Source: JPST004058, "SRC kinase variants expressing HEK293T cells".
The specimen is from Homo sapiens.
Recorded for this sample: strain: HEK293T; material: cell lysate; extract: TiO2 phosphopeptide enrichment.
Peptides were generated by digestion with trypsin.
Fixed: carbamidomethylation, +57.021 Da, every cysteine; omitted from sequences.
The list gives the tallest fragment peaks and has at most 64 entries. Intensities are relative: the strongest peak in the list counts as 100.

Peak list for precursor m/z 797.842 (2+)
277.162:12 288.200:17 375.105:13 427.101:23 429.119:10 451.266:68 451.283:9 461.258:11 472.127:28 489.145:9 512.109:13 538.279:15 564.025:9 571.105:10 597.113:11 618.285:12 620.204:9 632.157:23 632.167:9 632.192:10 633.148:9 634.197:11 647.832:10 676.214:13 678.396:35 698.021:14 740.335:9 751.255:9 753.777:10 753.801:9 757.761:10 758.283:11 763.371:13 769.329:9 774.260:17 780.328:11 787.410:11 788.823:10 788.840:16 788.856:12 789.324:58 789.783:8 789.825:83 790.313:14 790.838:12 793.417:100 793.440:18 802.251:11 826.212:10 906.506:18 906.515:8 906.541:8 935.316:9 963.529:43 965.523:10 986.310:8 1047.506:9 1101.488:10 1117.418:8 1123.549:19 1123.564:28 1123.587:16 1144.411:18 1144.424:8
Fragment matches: y2 +LR (288.200) | y3 +Y (451.266) | y5 +NL (678.396) | y6 +D (793.417) | y7 +L (906.506) | y8 +G (963.529) | y9 +C (1123.564) | y12^2 +Y[+79.9663]GN (769.329) | b4 (472.127) | b5 +C (632.157) | b7 +GL (802.251) | b10 +DNL (1144.411) | a7 (774.260) | prec-H2O^2 (788.840) | prec-NH3^2 (789.324) | prec-NH3^2 iso1 (789.825)
Proposed sequence: GY[+79.9663]GNCGLDNLYLR (0.99)
Mods: phosphorylation on Y2; Elemental formula: C65H100N19O24PS; Theoretical neutral mass: 1593.6647 Da; Share of listed intensity explained: 52%; Order not fixed by the main ion series: Y2-N4, N9-L10, L12-R13